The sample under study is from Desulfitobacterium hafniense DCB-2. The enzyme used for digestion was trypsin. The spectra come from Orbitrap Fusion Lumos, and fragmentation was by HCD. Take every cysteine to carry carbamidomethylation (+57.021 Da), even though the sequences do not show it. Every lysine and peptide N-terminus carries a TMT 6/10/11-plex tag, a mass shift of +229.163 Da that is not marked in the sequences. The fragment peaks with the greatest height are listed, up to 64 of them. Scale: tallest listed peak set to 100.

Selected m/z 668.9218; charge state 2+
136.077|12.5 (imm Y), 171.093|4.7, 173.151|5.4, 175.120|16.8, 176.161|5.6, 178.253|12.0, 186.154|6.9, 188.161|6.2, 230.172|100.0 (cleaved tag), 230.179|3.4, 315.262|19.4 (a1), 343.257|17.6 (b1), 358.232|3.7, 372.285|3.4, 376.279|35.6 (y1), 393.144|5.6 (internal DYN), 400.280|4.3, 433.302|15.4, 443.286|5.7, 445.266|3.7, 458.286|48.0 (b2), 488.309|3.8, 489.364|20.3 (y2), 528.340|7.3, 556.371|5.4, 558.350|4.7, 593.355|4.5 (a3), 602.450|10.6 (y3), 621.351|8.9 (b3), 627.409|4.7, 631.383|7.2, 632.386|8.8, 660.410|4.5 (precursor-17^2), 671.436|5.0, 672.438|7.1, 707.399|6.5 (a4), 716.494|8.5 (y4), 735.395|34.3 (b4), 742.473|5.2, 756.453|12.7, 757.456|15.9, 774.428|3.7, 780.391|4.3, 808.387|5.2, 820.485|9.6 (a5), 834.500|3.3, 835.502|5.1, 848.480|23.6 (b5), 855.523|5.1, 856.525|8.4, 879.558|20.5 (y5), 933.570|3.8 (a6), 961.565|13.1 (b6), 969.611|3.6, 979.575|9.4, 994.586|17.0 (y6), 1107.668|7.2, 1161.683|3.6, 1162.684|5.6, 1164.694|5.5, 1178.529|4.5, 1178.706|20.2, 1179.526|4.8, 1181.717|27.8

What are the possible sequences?
IDYNLLK
Probability: 0.99